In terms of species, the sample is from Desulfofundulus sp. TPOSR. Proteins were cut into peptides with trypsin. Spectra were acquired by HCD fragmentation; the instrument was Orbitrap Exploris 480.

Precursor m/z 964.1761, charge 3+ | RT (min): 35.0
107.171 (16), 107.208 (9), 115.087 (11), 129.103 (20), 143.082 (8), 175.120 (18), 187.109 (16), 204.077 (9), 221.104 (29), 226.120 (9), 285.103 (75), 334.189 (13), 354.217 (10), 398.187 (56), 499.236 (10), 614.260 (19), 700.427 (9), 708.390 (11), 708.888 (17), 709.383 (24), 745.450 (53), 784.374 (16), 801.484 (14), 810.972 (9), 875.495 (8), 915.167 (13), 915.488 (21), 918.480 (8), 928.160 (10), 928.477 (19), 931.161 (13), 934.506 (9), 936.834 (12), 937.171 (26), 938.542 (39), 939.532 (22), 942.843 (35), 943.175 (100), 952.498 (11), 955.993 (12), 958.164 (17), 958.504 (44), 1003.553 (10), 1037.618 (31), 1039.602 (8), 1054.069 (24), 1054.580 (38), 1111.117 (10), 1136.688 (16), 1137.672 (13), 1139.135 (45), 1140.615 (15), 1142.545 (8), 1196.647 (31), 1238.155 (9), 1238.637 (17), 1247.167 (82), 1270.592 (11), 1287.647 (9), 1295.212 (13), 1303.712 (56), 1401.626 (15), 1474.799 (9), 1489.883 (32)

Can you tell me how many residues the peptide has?
Peptide length = 25 residues.

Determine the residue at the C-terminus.
R, that is, arginine.

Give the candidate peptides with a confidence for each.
{"M[Oxidation]HLTDGLTQEQMPQKVVHTVELLAR": "99%"}

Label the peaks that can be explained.
prec-CH4SO^3 iso1 = 943.18, y22^2 = 1247.17, b2 = 285.10, y23^2 = 1303.71, b3 = 398.19, y13^2 = 745.45, y20^2 = 1139.14, prec-NH3^3 = 958.50, y8 = 938.54, prec-CH4SO^3 = 942.84, y13 = 1489.88, y9 = 1037.62, y21^2 = 1196.65, b2-CH4SO = 221.10, y18^2 = 1054.07, y16^2 = 939.53, b5 = 614.26, y1 = 175.12, prec-H2O^3 = 958.16, y22-NH3^2 = 1238.64, b7 = 784.37, y10 = 1136.69, b12 = 1401.63, y7 = 801.48, b3-CH4SO = 334.19, y24^3 = 915.17, y23-NH3^2 = 1295.21, b11 = 1270.59, y17^2 = 1003.55, b4 = 499.24, int. PQK = 354.22, y22-H2O^2 = 1238.16, y14^2 = 810.97, y6 = 700.43, int. PQ = 226.12